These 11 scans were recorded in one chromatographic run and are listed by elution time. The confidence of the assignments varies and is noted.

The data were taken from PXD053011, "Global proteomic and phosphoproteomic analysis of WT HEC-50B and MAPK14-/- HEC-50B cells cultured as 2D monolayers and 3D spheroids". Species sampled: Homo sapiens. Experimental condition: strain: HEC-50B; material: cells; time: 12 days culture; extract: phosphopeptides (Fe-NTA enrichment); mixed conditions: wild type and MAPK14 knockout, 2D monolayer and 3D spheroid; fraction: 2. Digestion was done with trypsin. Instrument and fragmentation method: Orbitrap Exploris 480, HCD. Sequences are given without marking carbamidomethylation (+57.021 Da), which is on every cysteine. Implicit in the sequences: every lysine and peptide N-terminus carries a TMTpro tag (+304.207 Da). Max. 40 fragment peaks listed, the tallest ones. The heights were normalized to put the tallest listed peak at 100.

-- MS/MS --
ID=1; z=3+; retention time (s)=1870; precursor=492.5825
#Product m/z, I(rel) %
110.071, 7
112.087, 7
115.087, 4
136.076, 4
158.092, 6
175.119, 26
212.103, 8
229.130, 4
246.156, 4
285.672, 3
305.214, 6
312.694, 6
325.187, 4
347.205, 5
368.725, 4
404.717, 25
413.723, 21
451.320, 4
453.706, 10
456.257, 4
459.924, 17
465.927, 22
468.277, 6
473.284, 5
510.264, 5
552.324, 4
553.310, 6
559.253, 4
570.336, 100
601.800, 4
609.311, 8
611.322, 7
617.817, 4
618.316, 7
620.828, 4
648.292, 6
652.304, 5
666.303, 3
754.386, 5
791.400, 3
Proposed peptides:
#1 YRS(ph)DPNLAR	very strong
Theoretical neutral mass: 1474.7254 Da
Residues whose order the peaks leave open: S3-D4
Assigned peaks:
112.087 immonium R-NH3
136.076 immonium Y
158.092 y1-NH3
175.119 y1
212.103 int PN
229.130 y2-NH3
246.156 y2
285.672 y5++
305.214 intact tag
312.694 b2++
325.187 int PNL
347.205 b3-H3PO4++
404.717 b4-H3PO4++
453.706 b4++
456.257 y4-NH3
459.924 precursor-H3PO4+++
468.277 b1
473.284 y4
510.264 b6-H3PO4++
553.310 y5-NH3
559.253 b6++
570.336 y5
754.386 y7-H3PO4

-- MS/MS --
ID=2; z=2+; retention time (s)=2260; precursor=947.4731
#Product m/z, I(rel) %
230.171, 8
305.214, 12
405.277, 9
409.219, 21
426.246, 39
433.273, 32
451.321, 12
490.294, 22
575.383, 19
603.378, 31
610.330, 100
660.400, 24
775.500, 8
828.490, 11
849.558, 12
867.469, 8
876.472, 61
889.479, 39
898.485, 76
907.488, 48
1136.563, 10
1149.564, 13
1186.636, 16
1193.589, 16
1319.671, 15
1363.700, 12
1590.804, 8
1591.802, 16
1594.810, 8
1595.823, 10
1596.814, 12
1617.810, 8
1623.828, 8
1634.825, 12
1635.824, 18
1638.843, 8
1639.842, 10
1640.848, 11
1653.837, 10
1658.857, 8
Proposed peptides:
#1 QGLGPASTTS(ph)PSPGPR	moderate
#2 QGLGPAS(ph)TTSPSPGPR	very weak
#3 QGLGPAST(ph)TSPSPGPR	very weak
#4 QGLGPASTT(ph)SPSPGPR	very weak
Same sequence; the site is what is uncertain.
Source protein: Rho GTPase-activating protein 4 (ARHGAP4, P98171)
Protein positions: 890-905
Assigned peaks, taking the likeliest candidate:
305.214 intact tag
405.277 a1
409.219 y4-NH3
426.246 y4
433.273 b1
490.294 b2
575.383 a3
603.378 b3
610.330 y6
660.400 b4
828.490 b6
898.485 precursor-H3PO4++
1136.563 y12-H3PO4
1186.636 b10-H3PO4
1193.589 y13-H3PO4
1363.700 y15-H3PO4

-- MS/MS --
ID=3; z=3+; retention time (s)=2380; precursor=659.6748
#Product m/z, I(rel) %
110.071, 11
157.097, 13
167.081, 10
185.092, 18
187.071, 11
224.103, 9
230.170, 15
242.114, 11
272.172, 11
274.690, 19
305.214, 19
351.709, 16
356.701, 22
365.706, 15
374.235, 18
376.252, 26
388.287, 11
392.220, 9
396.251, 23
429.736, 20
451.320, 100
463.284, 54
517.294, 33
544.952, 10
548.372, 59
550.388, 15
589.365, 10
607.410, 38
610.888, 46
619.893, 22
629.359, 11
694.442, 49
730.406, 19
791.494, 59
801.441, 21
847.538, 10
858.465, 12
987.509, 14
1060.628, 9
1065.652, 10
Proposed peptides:
#1 ASPS(ph)TAGETPSGVK	moderate
#2 ASPST(ph)AGETPSGVK	very weak
Same sequence; the site is what is uncertain.
Source protein: Translation initiation factor eIF2B subunit delta (EIF2B4, Q9UI10)
Protein positions: 129-142
Assigned peaks, taking the likeliest candidate:
157.097 int GV
167.081 int SP-H2O
185.092 int SP
187.071 int GE
224.103 int PSG-H2O
242.114 int PSG
305.214 intact tag
376.252 b1
396.251 y5++
451.320 y1
463.284 b2
550.388 y2
607.410 y3
629.359 b4-H3PO4
694.442 y4
730.406 b5-H3PO4
791.494 y5
801.441 b6-H3PO4
858.465 b7-H3PO4
987.509 b8-H3PO4

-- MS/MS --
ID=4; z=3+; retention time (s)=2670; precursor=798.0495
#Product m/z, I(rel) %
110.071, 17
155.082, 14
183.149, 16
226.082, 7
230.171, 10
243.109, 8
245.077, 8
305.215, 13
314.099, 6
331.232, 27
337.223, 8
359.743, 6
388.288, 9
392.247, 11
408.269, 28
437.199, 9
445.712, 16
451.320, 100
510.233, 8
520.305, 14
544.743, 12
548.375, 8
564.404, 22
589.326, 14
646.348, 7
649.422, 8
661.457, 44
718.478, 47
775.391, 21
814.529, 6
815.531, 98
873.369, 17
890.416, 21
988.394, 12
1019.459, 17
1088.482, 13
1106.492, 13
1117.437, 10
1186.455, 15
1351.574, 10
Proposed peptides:
#1 SQS(ph)GEDESMNQPGPIK	very strong
Theoretical neutral mass: 2391.1275 Da
Source protein: Peroxisomal ATPase PEX1 (PEX1, O43933)
Protein positions: 1209-1224
Residues whose order the peaks leave open: S3-E5, S8-Q11
Assigned peaks:
155.082 int PG
243.109 int NQ
245.077 int ED
305.215 intact tag
331.232 y3++
359.743 y4++
392.247 b1
408.269 y5++
451.320 y1
520.305 b2
564.404 y2
589.326 b3-H3PO4
646.348 b4-H3PO4
661.457 y3
718.478 y4
775.391 b5-H3PO4
815.531 y5
873.369 b5
890.416 b6-H3PO4
988.394 b6
1019.459 b7-H3PO4
1106.492 b8-H3PO4
1117.437 b7
1186.455 b8-H2O
1351.574 b10-H3PO4

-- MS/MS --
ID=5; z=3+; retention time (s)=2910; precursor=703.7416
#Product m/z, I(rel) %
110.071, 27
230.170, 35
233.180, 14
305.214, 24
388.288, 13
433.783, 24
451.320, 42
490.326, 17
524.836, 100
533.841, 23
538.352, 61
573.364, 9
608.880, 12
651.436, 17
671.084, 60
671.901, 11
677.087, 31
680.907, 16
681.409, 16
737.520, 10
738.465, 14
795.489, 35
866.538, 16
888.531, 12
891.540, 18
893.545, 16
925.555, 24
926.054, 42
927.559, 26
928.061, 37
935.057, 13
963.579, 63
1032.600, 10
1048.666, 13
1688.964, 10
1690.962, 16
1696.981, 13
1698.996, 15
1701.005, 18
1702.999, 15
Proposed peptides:
#1 KELS(ph)PAGSISK	very strong
Theoretical neutral mass: 2108.2064 Da
Source protein: Poly(A)-specific ribonuclease PARN (PARN, O95453)
Protein positions: 616-626
Residues whose order the peaks leave open: P5-A6
Assigned peaks:
305.214 intact tag
433.783 b2++
451.320 y1
490.326 b3++
524.836 b4-H3PO4++
538.352 y2
573.364 b5-H3PO4++
608.880 b6-H3PO4++
651.436 y3
671.084 precursor-H3PO4+++
680.907 b8-H3PO4++
681.409 b8-H3PO4++ M+1
737.520 b1
738.465 y4
795.489 y5
963.579 y7
1032.600 y8-H3PO4
1048.666 b4-H3PO4

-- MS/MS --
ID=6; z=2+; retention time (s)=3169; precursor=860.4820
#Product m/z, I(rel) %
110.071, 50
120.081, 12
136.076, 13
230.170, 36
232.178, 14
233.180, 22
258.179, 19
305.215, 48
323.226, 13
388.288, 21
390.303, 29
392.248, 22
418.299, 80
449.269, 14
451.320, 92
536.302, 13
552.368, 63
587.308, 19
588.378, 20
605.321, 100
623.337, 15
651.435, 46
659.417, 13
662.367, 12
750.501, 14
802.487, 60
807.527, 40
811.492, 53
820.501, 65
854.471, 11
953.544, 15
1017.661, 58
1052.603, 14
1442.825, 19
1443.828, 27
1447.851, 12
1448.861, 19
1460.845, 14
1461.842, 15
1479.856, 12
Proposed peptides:
#1 SGSS(ph)PLGVVTK	very strong
Theoretical neutral mass: 1718.9465 Da
Source protein: Zinc finger protein 516 (ZNF516, Q92618)
Protein positions: 849-859
Residues whose order the peaks leave open: P5-L6
Assigned peaks:
305.215 intact tag
392.248 b1
449.269 b2
451.320 y1
536.302 b3
552.368 y2
605.321 b4-H3PO4
651.435 y3
750.501 y4
807.527 y5
811.492 precursor-H3PO4++
1017.661 y7

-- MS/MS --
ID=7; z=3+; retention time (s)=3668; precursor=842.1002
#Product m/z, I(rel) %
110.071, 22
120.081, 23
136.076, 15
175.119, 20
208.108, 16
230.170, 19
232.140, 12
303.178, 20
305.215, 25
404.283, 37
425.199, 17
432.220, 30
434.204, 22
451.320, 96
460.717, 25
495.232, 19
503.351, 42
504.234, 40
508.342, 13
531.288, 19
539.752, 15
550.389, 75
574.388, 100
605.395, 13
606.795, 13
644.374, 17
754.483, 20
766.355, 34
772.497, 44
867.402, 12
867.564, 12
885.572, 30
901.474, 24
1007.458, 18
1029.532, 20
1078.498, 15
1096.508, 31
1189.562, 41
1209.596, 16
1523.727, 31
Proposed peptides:
#1 VVAPTISS(ph)PVCQEQLVEAGR	strong
#2 VVAPTIS(ph)SPVCQEQLVEAGR	very weak
Same sequence; the site is what is uncertain.
Theoretical neutral mass: 2523.2729 Da
Source protein: Talin-1 (TLN1, Q9Y490)
Protein positions: 722-741
Residues whose order the peaks leave open: P4-I6, S7-V10, E13-Q14
Assigned peaks, taking the likeliest candidate:
175.119 y1
232.140 y2
303.178 y3
305.215 intact tag
404.283 b1
432.220 y4
503.351 b2
531.288 y5
574.388 b3
644.374 y6
754.483 b5-H2O
867.564 b6-H2O
885.572 b6
901.474 y8
1029.532 y9
1189.562 y10

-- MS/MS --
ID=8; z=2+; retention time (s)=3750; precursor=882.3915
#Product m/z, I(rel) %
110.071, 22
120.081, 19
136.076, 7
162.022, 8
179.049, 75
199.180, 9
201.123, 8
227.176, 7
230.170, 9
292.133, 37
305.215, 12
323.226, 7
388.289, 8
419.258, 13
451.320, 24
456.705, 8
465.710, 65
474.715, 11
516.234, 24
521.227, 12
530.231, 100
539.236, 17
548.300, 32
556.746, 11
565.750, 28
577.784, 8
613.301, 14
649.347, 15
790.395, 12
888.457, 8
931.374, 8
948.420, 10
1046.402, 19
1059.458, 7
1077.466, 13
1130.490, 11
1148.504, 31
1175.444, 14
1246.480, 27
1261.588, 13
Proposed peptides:
#1 NETS(ph)DDEALLLC	very strong
Theoretical neutral mass: 1762.7657 Da
Source protein: Low-density lipoprotein receptor-related protein 12 (LRP12, Q9Y561)
Protein positions: 848-859
Residues whose order the peaks leave open: S4-D5
Assigned peaks:
179.049 y1
292.133 y2
305.215 intact tag
419.258 b1
548.300 b2
649.347 b3
931.374 b5
1046.402 b6
1077.466 b7-H3PO4
1148.504 b8-H3PO4
1175.444 b7
1246.480 b8
1261.588 b9-H3PO4

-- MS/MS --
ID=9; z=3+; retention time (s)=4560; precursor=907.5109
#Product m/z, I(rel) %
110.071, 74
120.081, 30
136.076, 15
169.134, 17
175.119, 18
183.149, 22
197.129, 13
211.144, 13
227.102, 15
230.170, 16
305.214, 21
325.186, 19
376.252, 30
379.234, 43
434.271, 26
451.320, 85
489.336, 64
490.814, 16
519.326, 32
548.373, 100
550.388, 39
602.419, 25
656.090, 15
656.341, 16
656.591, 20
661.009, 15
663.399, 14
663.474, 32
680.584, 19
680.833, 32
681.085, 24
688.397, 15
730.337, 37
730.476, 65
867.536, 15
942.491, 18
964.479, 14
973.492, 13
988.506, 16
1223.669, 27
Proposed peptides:
#1 AILQHLGLESTCDDSIIVK	very strong
Theoretical neutral mass: 2719.5075 Da
Source protein: Hexokinase-2 (HK2, P52789)
Protein positions: 802-820
Residues whose order the peaks leave open: L8-I16
Assigned peaks:
110.071 immonium H
305.214 intact tag
376.252 b1
434.271 b5++
451.320 y1
489.336 b2
490.814 b6++
519.326 b7++
550.388 y2
602.419 b3
663.474 y3
730.476 b4
867.536 b5
964.479 b15-NH3++

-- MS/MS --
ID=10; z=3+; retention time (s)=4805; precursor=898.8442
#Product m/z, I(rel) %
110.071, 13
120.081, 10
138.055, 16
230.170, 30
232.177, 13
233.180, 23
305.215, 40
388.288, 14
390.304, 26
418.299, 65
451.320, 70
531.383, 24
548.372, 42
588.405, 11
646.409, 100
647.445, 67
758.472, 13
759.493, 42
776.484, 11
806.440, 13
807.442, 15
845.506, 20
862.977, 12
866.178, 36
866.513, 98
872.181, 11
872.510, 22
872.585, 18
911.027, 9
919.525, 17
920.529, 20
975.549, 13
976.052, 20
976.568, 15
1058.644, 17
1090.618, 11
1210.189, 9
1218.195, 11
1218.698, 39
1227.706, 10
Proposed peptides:
#1 ILDILGETCKS(ph)EPVK	strong
Theoretical neutral mass: 2693.4896 Da
Residues whose order the peaks leave open: G6-E7, T8-S11, P13-V14
Assigned peaks:
305.215 intact tag
390.304 a1
418.299 b1
451.320 y1
531.383 b2
646.409 b3
647.445 y3
758.472 y4-H2O
759.493 b4
776.484 y4
845.506 y5-H3PO4
862.977 y10-H3PO4++
866.178 precursor-H3PO4+++
866.513 precursor-H3PO4+++ M+1
872.585 b5
911.027 b11-H3PO4++
919.525 y11-H3PO4++
975.549 b12-H3PO4++
976.052 b12-H3PO4++ M+1
1058.644 b7

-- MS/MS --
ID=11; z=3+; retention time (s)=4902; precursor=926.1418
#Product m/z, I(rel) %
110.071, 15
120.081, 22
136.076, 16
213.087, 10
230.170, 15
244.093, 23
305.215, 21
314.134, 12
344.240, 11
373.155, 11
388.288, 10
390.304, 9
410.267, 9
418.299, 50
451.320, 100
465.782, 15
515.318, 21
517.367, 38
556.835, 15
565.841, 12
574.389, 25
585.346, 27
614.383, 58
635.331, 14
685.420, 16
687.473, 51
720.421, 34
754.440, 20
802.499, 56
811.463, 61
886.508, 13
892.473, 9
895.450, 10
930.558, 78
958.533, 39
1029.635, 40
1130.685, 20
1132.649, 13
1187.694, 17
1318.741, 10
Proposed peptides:
#1 IVGLDQVTGMTETAFGS(ph)AYK	very strong
Theoretical neutral mass: 2775.4051 Da
Source protein: Myosin-10 (MYH10, P35580)
Protein positions: 625-644
Residues whose order the peaks leave open: T11-S17
Assigned peaks:
120.081 immonium F
136.076 immonium Y
244.093 int DQ
305.215 intact tag
390.304 a1
418.299 b1
451.320 y1
517.367 b2
574.389 b3
614.383 y2
685.420 y3
687.473 b4
754.440 y4-H3PO4
802.499 b5
811.463 y5-H3PO4
930.558 b6
958.533 y6-H3PO4
1029.635 b7
1130.685 b8
1187.694 b9
1318.741 b10